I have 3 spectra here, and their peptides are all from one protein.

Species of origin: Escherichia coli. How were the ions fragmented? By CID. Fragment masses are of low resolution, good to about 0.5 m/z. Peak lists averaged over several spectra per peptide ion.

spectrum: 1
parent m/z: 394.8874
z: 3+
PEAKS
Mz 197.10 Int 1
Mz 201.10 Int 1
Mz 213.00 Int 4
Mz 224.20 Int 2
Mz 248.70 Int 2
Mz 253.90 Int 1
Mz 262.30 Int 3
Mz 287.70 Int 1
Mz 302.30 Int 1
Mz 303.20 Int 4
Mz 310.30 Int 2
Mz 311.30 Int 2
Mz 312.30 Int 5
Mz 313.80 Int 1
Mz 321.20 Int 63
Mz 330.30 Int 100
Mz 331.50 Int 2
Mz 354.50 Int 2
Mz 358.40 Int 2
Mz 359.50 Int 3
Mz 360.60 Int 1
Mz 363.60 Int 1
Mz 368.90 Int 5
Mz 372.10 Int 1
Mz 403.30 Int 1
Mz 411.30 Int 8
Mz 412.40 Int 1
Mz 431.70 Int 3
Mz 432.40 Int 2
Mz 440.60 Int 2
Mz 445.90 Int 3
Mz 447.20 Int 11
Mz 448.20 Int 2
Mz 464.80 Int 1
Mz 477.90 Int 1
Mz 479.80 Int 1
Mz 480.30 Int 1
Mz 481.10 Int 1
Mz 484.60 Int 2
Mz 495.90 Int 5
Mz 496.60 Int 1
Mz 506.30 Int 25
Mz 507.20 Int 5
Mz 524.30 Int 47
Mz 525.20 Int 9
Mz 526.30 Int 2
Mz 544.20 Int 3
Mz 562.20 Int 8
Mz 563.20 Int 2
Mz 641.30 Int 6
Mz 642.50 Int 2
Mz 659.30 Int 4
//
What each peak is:
y2 +QR: 303.20
y4 +GS: 447.20
y5 +D: 562.20
y6 +P: 659.30
y6²⁺: 330.30
b3 +PVI: 310.30
b4 +T: 411.30
b5 +L: 524.30
b6²⁺ +P: 311.30
b7²⁺ +D: 368.90
y5-H2O: 544.20
y6-H2O: 641.30
y6-H2O²⁺: 321.20
b5-H2O: 506.30
b9-H2O²⁺: 431.70
b10-H2O²⁺: 495.90
b4 M+1: 412.40
y4 M+1: 448.20
b5-H2O M+1: 507.20
b5 M+1: 525.20
y5 M+1: 563.20
Top candidate: PVITLPDGSQR
Assignment confidence: firm
Alternatives: none

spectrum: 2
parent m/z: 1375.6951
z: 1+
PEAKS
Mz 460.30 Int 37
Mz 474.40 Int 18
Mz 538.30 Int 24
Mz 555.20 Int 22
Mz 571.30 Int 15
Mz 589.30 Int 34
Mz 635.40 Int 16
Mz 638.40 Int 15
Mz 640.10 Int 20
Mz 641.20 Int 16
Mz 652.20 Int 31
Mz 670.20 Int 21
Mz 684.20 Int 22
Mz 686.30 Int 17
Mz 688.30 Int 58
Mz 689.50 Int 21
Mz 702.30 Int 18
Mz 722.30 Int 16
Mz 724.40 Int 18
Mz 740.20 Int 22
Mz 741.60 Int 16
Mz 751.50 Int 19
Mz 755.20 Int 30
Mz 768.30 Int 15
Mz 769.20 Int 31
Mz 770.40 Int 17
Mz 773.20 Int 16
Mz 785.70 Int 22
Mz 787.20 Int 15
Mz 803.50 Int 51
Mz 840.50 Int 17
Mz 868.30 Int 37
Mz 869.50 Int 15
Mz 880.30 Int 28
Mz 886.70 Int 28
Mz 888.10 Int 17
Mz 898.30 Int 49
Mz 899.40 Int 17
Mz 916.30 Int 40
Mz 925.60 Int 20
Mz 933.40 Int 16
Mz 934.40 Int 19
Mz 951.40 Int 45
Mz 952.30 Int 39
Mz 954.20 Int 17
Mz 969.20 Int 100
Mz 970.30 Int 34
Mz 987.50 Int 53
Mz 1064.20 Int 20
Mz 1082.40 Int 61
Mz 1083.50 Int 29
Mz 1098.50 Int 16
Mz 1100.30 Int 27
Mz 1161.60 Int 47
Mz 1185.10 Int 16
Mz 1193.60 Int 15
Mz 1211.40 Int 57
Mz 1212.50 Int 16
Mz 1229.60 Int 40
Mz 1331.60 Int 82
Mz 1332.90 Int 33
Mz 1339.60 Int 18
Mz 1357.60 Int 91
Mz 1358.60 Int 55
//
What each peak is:
y4: 460.30
y5 +E: 589.30
y7 +DV: 803.50
y10 +TQE: 1161.60
b8: 916.30
b9 +A: 987.50
b11 +LE: 1229.60
y5-H2O: 571.30
b8-H2O: 898.30
b10-H2O: 1082.40
b6 or y6: 688.30
p-H2O: 1357.60
b8-H2O M+1: 899.40
b10-H2O M+1: 1083.50
Top candidate: TLTQEDVEALEK
Assignment confidence: firm
Alternatives: none

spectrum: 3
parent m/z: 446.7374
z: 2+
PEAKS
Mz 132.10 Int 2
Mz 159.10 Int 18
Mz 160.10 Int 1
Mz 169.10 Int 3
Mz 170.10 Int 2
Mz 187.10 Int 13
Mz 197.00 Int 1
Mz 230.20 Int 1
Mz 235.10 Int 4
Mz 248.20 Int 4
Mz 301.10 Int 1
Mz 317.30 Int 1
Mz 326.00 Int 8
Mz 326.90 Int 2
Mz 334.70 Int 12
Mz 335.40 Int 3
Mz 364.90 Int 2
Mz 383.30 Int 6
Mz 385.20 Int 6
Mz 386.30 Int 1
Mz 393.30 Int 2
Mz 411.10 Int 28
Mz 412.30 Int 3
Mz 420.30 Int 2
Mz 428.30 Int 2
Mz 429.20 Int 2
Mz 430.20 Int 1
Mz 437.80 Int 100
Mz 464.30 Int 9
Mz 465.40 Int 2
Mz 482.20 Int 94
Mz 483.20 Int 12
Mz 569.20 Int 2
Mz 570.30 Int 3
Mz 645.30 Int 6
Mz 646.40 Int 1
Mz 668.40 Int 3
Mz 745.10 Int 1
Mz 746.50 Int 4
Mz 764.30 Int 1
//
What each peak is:
y2 +TK: 248.20
y3 +H: 385.20
y4 +P: 482.20
y5 +W: 668.40
y5²⁺: 334.70
b3 +Q[Gln->pyro-Glu]LW: 411.10
b5 +PH: 645.30
b6 +T: 746.50
y4-H2O: 464.30
y5-H2O²⁺: 326.00
b3-H2O: 393.30
a3: 383.30
p-H2O²⁺: 437.80
immonium W: 159.10
y3 M+1: 386.30
b3 M+1: 412.30
y4-H2O M+1: 465.40
y4 M+1: 483.20
b5 M+1: 646.40
Top candidate: Q[Gln->pyro-Glu]LWPHTK
Assignment confidence: firm
Alternatives: none

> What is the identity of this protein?
Threonine--tRNA ligase (thrS, P0A8M3).

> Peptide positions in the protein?
PVITLPDGSQR (2-12), QLWPHTK (85-91), TLTQEDVEALEK (111-122).

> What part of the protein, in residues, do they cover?
30 of 642 residues (5%).